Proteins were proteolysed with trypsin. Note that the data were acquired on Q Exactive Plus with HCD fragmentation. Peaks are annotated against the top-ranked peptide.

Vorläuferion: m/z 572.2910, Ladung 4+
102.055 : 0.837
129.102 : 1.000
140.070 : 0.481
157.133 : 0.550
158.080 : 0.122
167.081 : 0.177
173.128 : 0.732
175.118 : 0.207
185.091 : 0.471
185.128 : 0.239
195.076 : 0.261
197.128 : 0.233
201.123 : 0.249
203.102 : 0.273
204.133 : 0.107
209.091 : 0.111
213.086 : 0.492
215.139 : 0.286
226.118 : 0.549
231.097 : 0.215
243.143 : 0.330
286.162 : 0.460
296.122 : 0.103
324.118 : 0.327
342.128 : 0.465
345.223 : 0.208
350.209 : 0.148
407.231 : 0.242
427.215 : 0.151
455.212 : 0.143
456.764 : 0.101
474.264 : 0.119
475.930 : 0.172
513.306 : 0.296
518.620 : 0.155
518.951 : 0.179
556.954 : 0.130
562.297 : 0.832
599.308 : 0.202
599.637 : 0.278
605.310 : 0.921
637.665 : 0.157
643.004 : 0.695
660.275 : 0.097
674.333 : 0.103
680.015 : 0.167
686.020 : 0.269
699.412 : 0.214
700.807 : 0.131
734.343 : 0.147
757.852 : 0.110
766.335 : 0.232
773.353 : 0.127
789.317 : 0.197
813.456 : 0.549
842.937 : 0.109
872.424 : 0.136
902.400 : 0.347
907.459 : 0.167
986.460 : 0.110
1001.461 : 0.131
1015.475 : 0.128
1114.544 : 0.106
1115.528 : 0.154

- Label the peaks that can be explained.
  a1 102.06, y1 175.12, a2 203.10, b2-H2O 213.09, b2 231.10, internal NK 243.14, y5++ 286.16, b3-H2O 342.13, y3 345.22, y6++ 350.21, y7++ 407.23, b4-H2O 455.21, y8++ 456.76, y4 474.26, y12+++ 475.93, y9++ 513.31, y13+++ 518.62, y13+++ M+1 518.95, y14+++ 562.30, y15+++ 605.31, y16+++ 643.00, y17+++ 686.02, y6 699.41, y7 813.46, y14++ 842.94, y15++ 907.46

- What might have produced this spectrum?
  1. ETELEMQREDLVNKPEAVR [99%]

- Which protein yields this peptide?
  Elongation factor Ts, mitochondrial (EFTS, A0A176WAV9), residues 1107 to 1125.

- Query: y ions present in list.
  y1, y3, y4, y5, y6, y7, y8, y9, y12, y13, y14, y15, y16 and y17.